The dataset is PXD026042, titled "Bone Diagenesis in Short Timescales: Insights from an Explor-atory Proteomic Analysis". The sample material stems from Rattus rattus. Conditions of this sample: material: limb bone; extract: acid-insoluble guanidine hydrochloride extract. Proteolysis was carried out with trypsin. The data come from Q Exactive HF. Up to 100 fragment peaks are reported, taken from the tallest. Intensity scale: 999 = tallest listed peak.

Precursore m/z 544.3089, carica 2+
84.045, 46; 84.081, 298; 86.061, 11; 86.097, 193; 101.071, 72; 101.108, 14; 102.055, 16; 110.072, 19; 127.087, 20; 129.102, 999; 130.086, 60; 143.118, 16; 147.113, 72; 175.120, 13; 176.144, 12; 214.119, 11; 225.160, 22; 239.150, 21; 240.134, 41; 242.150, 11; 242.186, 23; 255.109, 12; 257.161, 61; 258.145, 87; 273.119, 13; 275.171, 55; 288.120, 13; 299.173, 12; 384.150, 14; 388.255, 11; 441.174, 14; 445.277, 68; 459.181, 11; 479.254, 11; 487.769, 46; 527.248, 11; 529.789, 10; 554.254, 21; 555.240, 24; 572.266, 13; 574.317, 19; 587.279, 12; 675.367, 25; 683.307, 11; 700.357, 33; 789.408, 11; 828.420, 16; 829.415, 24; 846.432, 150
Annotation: imm E-H2O (84.045), imm K-NH3 (84.081), imm L/I (86.097), imm Q (101.071), imm K (101.108), imm E (102.055), y1-H2O (129.102), y1-NH3 (130.086), y1 (147.113), b2-NH3 (225.160), b2 (242.186), GNT-H2O internal (255.109), y2-H2O (257.161), y2-NH3 (258.145), GNT internal (273.119), y2 (275.171), TEG internal (288.120), GLQ internal (299.173), y3 (388.255), y4 (445.277), y9-NH3(2+) (479.254), y9(2+) (487.769), y5 (574.317), y6 (675.367), b7 (700.357), y7 (789.408), y8-H2O (828.420), y8 (846.432)
Peptide matches: {"LKGNTEGLQK": "99%"}
PTMs: none; Monoisotopic mass: 1086.6033 Da; Share of listed intensity explained: 88%; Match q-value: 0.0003; Source protein: Apolipoprotein A-IV (Apoa4, P02651); Precursor neutral mass: 1086.603 Da; Order not fixed by the main ion series: none